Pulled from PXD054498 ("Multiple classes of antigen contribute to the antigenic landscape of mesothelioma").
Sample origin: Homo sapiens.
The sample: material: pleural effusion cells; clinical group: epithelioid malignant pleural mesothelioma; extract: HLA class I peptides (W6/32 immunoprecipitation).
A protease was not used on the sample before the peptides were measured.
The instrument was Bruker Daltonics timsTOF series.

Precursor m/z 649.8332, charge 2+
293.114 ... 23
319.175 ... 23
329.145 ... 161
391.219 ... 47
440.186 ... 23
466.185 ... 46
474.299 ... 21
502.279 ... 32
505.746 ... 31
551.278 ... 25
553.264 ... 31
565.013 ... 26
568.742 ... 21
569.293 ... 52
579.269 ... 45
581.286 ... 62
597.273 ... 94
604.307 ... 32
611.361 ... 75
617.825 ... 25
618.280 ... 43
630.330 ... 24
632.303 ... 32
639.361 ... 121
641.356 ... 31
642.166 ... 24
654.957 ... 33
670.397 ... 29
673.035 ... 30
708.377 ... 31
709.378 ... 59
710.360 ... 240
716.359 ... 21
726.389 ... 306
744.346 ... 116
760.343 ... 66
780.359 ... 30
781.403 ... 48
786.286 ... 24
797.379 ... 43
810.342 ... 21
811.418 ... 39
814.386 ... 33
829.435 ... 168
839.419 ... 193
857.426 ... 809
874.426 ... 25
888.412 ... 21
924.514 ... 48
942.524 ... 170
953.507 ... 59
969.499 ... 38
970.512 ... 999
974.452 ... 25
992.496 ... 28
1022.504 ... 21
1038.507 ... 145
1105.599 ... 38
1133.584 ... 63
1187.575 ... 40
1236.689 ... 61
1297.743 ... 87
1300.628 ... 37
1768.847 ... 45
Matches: {"LFIQHSMIYF": 0.99}
Formula: C64H91N13O14S | Calculated mass: 1297.6529 Da | Matched intensity: 62% | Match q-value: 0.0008 | Organism: Homo sapiens
Interpreted peaks: 329.145 [y2]; 797.379 [y6]; 1038.507 [y8]; 639.361 [b5]; 726.389 [b6]; 857.426 [b7]; 970.512 [b8]; 1133.584 [b9]; 708.377 [b6-H2O]; 709.378 [b6-NH3]; 839.419 [b7-H2O]; 953.507 [b8-NH3]; 611.361 [a5]; 829.435 [a7]; 942.524 [a8]